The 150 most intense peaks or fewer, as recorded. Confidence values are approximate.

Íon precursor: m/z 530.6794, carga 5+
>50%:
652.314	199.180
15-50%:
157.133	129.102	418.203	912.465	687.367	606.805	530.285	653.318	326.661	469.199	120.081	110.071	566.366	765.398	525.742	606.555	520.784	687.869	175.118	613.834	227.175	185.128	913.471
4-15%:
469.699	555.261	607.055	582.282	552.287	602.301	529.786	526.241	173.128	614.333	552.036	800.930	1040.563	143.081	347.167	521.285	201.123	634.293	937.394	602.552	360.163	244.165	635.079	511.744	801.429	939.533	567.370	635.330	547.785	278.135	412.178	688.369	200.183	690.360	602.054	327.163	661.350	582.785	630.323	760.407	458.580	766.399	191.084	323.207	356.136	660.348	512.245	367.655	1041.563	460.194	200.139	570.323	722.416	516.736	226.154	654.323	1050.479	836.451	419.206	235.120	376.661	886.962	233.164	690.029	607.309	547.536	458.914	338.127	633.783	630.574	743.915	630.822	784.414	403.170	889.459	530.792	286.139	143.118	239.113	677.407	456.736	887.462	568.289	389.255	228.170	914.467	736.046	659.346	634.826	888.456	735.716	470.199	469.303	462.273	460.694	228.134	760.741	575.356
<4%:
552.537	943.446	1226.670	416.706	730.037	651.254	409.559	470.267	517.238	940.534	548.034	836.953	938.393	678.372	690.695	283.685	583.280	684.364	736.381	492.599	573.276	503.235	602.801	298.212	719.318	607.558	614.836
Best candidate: LLSMHTGHTANIFSVKFLPHAGDR
Match confidence: confident
Organism: Homo sapiens; Neutral mass: 2648.361 Da; Residues whose order the peaks leave open: S3-M4, T6-T9, G22-D23
Assigned peaks:
| m/z | ion |
|---|---|
| 175.12 | y1 |
| 347.17 | y3 |
| 418.20 | y4 |
| 555.26 | y5 |
| 278.14 | y5^2 |
| 652.31 | y6 |
| 326.66 | y6^2 |
| 765.40 | y7 |
| 912.47 | y8 |
| 456.74 | y8^2 |
| 1040.56 | y9 |
| 520.78 | y9^2 |
| 570.32 | y10^2 |
| 1226.67 | y11 |
| 613.83 | y11^2 |
| 409.56 | y11^3 |
| 687.37 | y12^2 |
| 458.58 | y12^3 |
| 743.92 | y13^2 |
| 800.93 | y14^2 |
| 836.45 | y15^2 |
| 690.03 | y19^3 |
| 735.72 | y20^3 |
| 227.18 | b2 |
| 582.28 | b11^2 |
| 573.28 | b11-H2O^2 |
| 199.18 | a2 |
| 173.13 | int. LS-CO |
| 200.14 | int. NI-CO |
| 201.12 | int. LS |
| 228.13 | int. NI |
| 228.17 | int. VK |
| 235.12 | int. PH |
| 239.11 | int. HT |
| 338.13 | int. SMH-H2O |
| 356.14 | int. SMH |
| 389.26 | int. KFL |
| 462.27 | int. FSVK |
| 110.07 | immonium H |
| 120.08 | immonium F |
| 200.18 | a2 isotope |
| 327.16 | y6^2 isotope |
| 419.21 | y4 isotope |
| 458.91 | y12^3 isotope |
| 521.29 | y9^2 isotope |
| 582.79 | b11^2 isotope |
| 614.33 | y11^2 isotope |
| 614.84 | y11^2 2nd isotope |
| 653.32 | y6 isotope |
| 654.32 | y6 2nd isotope |
| 687.87 | y12^2 isotope |
| 688.37 | y12^2 2nd isotope |
| 690.36 | y19^3 isotope |
| 690.70 | y19^3 2nd isotope |
| 736.05 | y20^3 isotope |
| 736.38 | y20^3 2nd isotope |
| 766.40 | y7 isotope |
| 801.43 | y14^2 isotope |
| 836.95 | y15^2 isotope |
| 913.47 | y8 isotope |
| 914.47 | y8 2nd isotope |
| 1041.56 | y9 isotope |

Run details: The sample was taken from Homo sapiens. Digest: trypsin. The experiment used HCD for fragmentation.